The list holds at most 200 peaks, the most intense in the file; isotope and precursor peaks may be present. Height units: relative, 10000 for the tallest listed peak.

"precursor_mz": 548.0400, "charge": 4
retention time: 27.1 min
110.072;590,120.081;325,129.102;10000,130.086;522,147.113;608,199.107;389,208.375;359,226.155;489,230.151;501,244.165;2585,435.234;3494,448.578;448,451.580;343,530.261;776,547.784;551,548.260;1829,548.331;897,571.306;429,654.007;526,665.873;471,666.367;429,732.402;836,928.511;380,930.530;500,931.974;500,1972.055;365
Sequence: TKPSEDSLSGQKGDSVSKLPK isolated at M+1 (0.55); else TKPSEDSLSGQ[Deamidated]KGDSVSKLPK (0.30)
Either deamidation, or the instrument picked a heavier isotope.
From protein: RNA-binding protein FXR2 (FXR2, P51116)
Residues: 631-651
Taxon: Homo sapiens
Measured neutral mass: 2188.131 Da (M+1 peak)
Fragment assignments for the first candidate: 147.113 -> y_1+, 244.165 -> y_2+, 930.530 -> y_9+, 665.873 -> y_13++, 230.151 -> b_2+, 129.102 -> y_1-H2O+, 130.086 -> y_1-NH3+, 226.155 -> y_2-H2O+, 199.107 -> b_4-NH3++

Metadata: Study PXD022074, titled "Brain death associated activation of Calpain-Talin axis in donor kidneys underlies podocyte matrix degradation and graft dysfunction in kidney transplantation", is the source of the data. Sample origin: Homo sapiens. Conditions of this sample: run type: fraction series; material: kidney cortex biopsy, pooled; fraction: gel slice 08. Proteins were subjected to digestion with trypsin. Acquisition instrument: Q Exactive HF.